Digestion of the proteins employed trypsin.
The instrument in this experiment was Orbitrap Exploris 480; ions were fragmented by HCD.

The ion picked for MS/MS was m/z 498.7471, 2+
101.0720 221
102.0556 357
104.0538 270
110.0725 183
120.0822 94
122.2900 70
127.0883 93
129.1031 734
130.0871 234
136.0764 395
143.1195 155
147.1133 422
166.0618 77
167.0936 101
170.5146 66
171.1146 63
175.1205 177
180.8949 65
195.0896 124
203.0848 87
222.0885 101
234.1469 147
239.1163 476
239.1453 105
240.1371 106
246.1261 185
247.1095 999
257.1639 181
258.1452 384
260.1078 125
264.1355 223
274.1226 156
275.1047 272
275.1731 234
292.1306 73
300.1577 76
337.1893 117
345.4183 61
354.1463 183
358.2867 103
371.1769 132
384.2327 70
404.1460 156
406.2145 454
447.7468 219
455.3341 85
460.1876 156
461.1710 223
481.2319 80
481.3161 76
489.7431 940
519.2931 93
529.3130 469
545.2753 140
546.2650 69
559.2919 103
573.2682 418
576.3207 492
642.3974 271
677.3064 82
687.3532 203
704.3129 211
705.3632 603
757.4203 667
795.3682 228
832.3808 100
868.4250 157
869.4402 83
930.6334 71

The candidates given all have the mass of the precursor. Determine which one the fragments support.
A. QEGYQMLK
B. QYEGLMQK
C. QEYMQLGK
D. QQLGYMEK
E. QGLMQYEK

QYEGLMQK, candidate B. b and y ions that find a matching peak: 3 for A, 8 for B, 3 for C, 2 for D and 2 for E.

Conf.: high, 99%
Fragment annotation:
| m/z | ion |
|---|---|
| 101.07 | a1 |
| 102.06 | imm(E) |
| 104.05 | imm(M) |
| 129.10 | y1-H2O |
| 130.09 | y1-NH3 |
| 136.08 | imm(Y) |
| 143.12 | internal GL-CO |
| 147.11 | y1 |
| 171.11 | internal GL |
| 257.16 | y2-H2O |
| 258.15 | y2-NH3 |
| 260.11 | internal MQ |
| 264.14 | a2 |
| 274.12 | b2-H2O |
| 275.10 | b2-NH3 |
| 275.17 | y2 |
| 292.13 | b2 |
| 300.16 | internal EGL |
| 404.15 | b3-NH3 |
| 406.21 | y3 |
| 460.19 | b4-H2O |
| 461.17 | b4-NH3 |
| 489.74 | precursor-H2O++ |
| 519.29 | y4 |
| 559.29 | y5-NH3 |
| 573.27 | b5-H2O |
| 576.32 | y5 |
| 687.35 | y6-H2O |
| 704.31 | b6-H2O |
| 705.36 | y6 |
| 868.43 | y7 |